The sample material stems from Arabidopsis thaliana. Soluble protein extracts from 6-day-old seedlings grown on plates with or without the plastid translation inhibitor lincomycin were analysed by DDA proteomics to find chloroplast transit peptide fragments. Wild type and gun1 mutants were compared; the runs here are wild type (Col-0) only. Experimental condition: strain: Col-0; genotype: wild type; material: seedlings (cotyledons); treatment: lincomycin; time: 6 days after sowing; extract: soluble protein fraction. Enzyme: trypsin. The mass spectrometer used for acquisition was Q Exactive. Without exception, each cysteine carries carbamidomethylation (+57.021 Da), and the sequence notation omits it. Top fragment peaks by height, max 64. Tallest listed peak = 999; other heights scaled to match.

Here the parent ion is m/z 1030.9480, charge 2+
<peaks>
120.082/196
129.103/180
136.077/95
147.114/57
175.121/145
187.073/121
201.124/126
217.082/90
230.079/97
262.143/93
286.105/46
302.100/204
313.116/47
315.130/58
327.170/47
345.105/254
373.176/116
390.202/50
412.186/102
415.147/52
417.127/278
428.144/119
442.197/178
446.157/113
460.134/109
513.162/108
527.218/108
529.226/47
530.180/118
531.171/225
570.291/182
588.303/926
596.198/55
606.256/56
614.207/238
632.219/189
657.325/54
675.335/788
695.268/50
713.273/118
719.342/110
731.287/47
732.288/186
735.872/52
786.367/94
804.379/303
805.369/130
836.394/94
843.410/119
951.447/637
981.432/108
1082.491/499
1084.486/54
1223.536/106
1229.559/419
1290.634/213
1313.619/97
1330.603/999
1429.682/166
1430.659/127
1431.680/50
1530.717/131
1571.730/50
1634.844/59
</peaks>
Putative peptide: ADDGGDTVTFMFESPTQDK
Probability: 99%
Precursor mass error: +6.5 ppm; Bonds covered: 14 of 18; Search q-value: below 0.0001; Precursor neutral mass: 2059.881 Da
Peak assignments: y1 = 147.114, y2 = 262.143, y3 = 390.202, y5 = 588.303, y6 = 675.335, y7 = 804.379, y8 = 951.447, y9 = 1082.491, y10 = 1229.559, y11 = 1330.603, y12 = 1429.682, y13 = 1530.717, b2 = 187.073, b3 = 302.100, b6 = 531.171, b7 = 632.219, b8 = 731.287, y1-18 = 129.103, y3-17 = 373.176, y5-18 = 570.291, y6-18 = 657.325, y7-18 = 786.367, b6-18 = 513.162, b7-18 = 614.207, b8-18 = 713.273, internal-TV = 201.124, internal-DT = 217.082, internal-DGG = 230.079, internal-PTQ = 327.170, internal-DDGG = 345.105, internal-PTQD = 442.197, F immonium = 120.082